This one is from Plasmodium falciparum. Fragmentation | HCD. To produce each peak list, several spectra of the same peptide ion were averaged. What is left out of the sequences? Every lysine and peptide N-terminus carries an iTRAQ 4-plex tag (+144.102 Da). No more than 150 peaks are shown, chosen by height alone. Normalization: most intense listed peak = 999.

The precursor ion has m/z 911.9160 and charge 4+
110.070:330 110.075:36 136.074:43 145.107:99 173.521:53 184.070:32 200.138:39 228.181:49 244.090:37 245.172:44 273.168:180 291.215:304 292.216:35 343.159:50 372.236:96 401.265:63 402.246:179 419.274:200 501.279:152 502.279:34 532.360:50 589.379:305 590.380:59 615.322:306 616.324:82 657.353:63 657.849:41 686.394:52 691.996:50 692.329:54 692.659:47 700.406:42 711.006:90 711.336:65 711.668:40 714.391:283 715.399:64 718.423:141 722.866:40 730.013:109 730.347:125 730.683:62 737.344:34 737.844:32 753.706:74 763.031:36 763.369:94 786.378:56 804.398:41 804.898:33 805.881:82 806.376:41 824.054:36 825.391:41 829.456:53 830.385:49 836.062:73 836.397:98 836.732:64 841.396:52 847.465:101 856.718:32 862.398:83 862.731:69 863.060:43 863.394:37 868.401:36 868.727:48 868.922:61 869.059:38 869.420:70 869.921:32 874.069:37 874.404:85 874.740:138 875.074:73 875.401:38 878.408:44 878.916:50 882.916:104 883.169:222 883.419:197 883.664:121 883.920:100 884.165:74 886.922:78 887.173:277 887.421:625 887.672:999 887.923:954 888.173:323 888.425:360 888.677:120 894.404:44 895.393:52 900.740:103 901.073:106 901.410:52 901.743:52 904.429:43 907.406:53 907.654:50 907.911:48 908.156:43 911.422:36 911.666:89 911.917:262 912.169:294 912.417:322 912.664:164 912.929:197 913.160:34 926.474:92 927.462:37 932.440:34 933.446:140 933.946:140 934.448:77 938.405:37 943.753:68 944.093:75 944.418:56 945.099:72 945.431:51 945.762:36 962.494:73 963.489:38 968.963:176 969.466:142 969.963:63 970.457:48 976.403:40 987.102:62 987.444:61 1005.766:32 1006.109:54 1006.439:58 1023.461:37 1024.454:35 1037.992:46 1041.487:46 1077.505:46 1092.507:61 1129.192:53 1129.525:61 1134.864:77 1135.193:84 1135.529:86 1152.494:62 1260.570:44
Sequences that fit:
1. QVENVPDDKMYEEAHGGVS(ph)NDDEEGIQK, probability 99%
Modifications: phosphorylation on S19
Formula: C141[13C]9H235N39[15N]3O59PS
Bond coverage: 24 of 27
Order not fixed by the main ion series: P6-D7, D8-K9, S19-N20
Assignments: 110.070 [imm. H], 136.074 [imm. Y], 145.107 [intact tag], 244.090 [int(EN)], 245.172 [a1], 273.168 [b1], 291.215 [y1], 292.216 [y1 isotope], 343.159 [int(VEN)], 372.236 [b2], 401.265 [y2-H2O], 402.246 [y2-NH3], 419.274 [y2], 501.279 [b3], 502.279 [b3 isotope], 532.360 [y3], 589.379 [y4], 590.380 [y4 isotope], 615.322 [b4], 616.324 [b4 isotope], 657.353 [b9++], 657.849 [b9++ isotope], 686.394 [a5], 691.996 [b15+++], 692.329 [b15+++ isotope], 692.659 [b15+++ 2nd isotope], 700.406 [y5-H2O], 711.006 [b16+++], 711.336 [b16+++ isotope], 711.668 [b16+++ 2nd isotope], 714.391 [b5], 715.399 [b5 isotope], 718.423 [y5], 722.866 [b10++], 730.013 [b17+++], 730.347 [b17+++ isotope], 730.683 [b17+++ 2nd isotope], 737.344 [y13-H3PO4++], 737.844 [y13-H3PO4++ isotope], 763.031 [b18+++], 763.369 [b18+++ isotope], 804.398 [b11++], 804.898 [b11++ isotope], 805.881 [y14-H3PO4++], 806.376 [y14-H3PO4++ isotope], 829.456 [y6-H2O], 841.396 [y15-H3PO4++], 847.465 [y6], 856.718 [b20+++], 868.922 [b12++], 869.420 [b12++ isotope], 869.921 [b12++ 2nd isotope], 887.421 [prec-H3PO4++++], 887.672 [prec-H3PO4++++ isotope], 887.923 [prec-H3PO4++++ 2nd isotope], 888.173 [prec-H3PO4++++ 3rd isotope], 894.404 [int(PDDKMY)], 907.406 [prec-H2O++++], 907.654 [prec-NH3++++], 907.911 [prec-NH3++++ isotope], 908.156 [prec-NH3++++ 2nd isotope], 911.917 [prec++++], 912.169 [prec++++ isotope], 912.417 [prec++++ 2nd isotope], 912.664 [prec++++ 3rd isotope], 926.474 [b7], 933.446 [b13++], 933.946 [b13++ isotope], 934.448 [b13++ 2nd isotope], 962.494 [y7], 963.489 [y7 isotope], 968.963 [b14++], 969.466 [b14++ isotope], 969.963 [b14++ 2nd isotope], 970.457 [b14++ 3rd isotope]